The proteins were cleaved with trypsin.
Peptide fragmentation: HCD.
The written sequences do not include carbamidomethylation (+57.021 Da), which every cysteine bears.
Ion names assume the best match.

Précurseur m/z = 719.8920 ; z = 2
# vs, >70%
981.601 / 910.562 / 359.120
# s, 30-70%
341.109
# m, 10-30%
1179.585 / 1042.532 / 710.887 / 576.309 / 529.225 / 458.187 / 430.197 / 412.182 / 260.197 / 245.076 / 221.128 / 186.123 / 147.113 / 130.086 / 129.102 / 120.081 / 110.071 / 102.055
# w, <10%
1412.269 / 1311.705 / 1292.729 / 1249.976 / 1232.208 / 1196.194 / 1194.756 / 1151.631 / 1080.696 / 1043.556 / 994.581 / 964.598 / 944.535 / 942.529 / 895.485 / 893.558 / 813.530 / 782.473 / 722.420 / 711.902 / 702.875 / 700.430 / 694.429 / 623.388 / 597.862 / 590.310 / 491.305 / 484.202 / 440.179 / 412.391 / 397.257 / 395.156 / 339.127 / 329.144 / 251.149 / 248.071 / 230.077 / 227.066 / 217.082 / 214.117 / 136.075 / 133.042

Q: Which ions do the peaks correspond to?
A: a1 at 102.055; immonium H at 110.071; immonium F at 120.081; y1-H2O at 129.102; y1-NH3 at 130.086; y1 at 147.113; int NV-CO at 186.123; int NV at 214.117; a2 at 217.082; b2-H2O at 227.066; int DN at 230.077; b2 at 245.076; int HL at 251.149; y2 at 260.197; int DNV at 329.144; b3-H2O at 341.109; b3 at 359.120; y3 at 397.257; a4 at 430.197; b4-H2O at 440.179; b4 at 458.187; y8²⁺ at 491.305; b5 at 529.225; y10²⁺ at 597.862; y5 at 700.430; parent-H2O²⁺ at 710.887; y7 at 910.562; y8 at 981.601; b9 at 1042.532; b10 at 1179.585; y11-NH3 at 1292.729

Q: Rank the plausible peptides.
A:
1. EDNVAPLRFHLK | 99%

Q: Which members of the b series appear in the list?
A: b2, b3, b4, b5, b9 and b10.